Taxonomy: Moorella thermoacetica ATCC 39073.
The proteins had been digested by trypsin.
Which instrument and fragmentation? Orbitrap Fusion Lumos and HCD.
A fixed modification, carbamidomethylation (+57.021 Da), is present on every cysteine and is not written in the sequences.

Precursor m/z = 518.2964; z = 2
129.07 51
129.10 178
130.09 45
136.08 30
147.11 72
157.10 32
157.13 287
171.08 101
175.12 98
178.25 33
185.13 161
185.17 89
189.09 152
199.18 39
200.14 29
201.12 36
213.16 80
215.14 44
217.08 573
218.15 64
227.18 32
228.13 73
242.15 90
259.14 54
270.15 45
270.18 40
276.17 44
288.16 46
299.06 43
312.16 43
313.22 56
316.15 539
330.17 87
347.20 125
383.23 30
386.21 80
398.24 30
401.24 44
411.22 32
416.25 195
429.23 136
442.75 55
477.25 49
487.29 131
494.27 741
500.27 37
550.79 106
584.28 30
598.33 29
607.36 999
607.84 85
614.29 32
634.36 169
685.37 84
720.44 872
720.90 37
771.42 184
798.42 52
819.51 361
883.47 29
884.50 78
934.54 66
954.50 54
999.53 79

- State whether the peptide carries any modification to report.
  Negative.

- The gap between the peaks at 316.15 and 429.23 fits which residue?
  That is a gap of 113.08, so it matches leucine or isoleucine (L/I) (residue mass 113.08).

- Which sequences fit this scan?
  - TDVLIFATR, 99%

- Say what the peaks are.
  607.36 is y5, 720.44 is y6, 494.27 is y4, 217.08 is b2, 316.15 is b3, 819.51 is y7, 189.09 is a2, 429.23 is b4, 347.20 is y3, 175.12 is y1, 185.17 is int(VL-CO), 213.16 is int(VL), 934.54 is y8, 259.14 is y2-NH3, 477.25 is y4-NH3, 288.16 is a3, 276.17 is y2, 401.24 is a4, 199.18 is int(LI-CO), 227.18 is int(LI), 411.22 is b4-H2O
Probable co-eluting peptide: LAGVLTDIHFAPTAK (3+, m/z 518.63): 147.11 is y1, 185.13 is b2, 218.15 is y2, 242.15 is b3, 416.25 is y4, 487.29 is y5, 634.36 is y6, 771.42 is y7, 884.50 is y8, 999.53 is y9